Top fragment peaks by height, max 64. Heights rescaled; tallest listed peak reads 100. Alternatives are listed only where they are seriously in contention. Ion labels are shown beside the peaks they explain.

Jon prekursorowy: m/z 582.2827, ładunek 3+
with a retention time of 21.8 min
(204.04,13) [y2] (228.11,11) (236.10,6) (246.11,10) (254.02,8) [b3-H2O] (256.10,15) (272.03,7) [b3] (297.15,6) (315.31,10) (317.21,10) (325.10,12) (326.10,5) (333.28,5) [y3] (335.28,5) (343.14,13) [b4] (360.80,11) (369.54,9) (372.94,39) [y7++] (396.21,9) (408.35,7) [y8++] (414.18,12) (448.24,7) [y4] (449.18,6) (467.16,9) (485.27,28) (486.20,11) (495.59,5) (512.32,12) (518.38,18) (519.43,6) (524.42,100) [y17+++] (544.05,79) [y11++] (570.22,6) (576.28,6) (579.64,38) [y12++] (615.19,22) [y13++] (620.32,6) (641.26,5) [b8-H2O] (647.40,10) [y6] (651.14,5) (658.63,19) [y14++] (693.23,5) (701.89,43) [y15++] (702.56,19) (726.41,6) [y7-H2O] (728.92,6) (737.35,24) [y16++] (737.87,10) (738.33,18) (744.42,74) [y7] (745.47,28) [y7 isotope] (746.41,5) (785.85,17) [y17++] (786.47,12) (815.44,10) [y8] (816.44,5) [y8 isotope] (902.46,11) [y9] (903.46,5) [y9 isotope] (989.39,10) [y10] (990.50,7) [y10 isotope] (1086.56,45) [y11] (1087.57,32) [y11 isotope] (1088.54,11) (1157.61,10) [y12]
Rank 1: SSPASSAAPSSAPAKDEGK
How sure: 99%
Alternatives: none in contention
Formula: C71H117N21O30
Calculated mass: 1743.8275 Da
Bonds covered: 15 of 18
Termini: one end was not made by the enzyme

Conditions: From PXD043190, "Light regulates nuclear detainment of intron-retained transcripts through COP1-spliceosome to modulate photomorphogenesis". The sample derives from Arabidopsis thaliana. Recorded for this sample: genotype: DCS6 overexpression (YFP tag); treatment: immunoprecipitation bait DCS6 (YFP tag). The digest was prepared with trypsin. Fragment spectra were generated by HCD and measured on Orbitrap Fusion. Expect fragment mass errors of up to 0.5 m/z.